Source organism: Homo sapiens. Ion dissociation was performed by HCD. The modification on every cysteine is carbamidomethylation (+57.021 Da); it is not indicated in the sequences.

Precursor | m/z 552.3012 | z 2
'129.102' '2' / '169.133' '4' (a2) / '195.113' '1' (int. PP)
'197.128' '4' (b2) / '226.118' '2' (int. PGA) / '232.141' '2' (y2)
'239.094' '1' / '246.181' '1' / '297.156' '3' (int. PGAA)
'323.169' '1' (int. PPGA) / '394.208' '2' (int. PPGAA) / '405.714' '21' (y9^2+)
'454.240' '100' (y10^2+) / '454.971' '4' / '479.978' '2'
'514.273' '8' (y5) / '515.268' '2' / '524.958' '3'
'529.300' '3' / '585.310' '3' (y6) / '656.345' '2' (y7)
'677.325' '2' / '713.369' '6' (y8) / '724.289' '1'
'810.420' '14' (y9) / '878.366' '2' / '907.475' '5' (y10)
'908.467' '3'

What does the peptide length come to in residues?
It contains 12 residues.

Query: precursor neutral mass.
Take the m/z, subtract 1.00728, multiply what remains by 2, and you get 1102.588 Da.

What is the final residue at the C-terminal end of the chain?
Arginine (R)

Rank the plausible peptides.
1) PVPPGAAPANGR, 99%

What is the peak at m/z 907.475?
At m/z 907.475 the ion is y10, which denotes the last 10 residues (PPGAAPANGR), charge 1+.